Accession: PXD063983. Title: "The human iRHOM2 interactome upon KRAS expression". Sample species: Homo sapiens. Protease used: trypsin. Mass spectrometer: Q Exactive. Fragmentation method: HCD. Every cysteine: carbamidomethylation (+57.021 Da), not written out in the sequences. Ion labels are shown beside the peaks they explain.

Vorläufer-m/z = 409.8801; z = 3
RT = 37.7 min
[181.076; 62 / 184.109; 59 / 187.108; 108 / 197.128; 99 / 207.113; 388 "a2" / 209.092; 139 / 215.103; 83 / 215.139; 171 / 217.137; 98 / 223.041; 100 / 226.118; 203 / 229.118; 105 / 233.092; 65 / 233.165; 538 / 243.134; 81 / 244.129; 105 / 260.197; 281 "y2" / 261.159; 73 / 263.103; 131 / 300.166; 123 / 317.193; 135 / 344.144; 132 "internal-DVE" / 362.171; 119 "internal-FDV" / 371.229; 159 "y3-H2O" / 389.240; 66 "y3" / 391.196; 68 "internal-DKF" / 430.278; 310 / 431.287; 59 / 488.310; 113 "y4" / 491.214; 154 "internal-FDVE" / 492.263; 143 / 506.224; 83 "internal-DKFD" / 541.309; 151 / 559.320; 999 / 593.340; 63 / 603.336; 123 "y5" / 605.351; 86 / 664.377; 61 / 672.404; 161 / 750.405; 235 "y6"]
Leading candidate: AYDKFDVEIK
Probability correct: 99%
Next best: none
Mods: none | Mass error: +0.1 ppm | Matched intensity: 30% | Backbone bonds with an ion: 5 of 9 | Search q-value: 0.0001 | Observed mass: 1226.618 Da | Residues whose order the peaks leave open: A1-K4, I9-K10
Probably mixed in: FIEIAAR/2 at m/z 410.24, with b2 261.159, y3 317.193, y4 430.278, y5 559.320, y6 672.404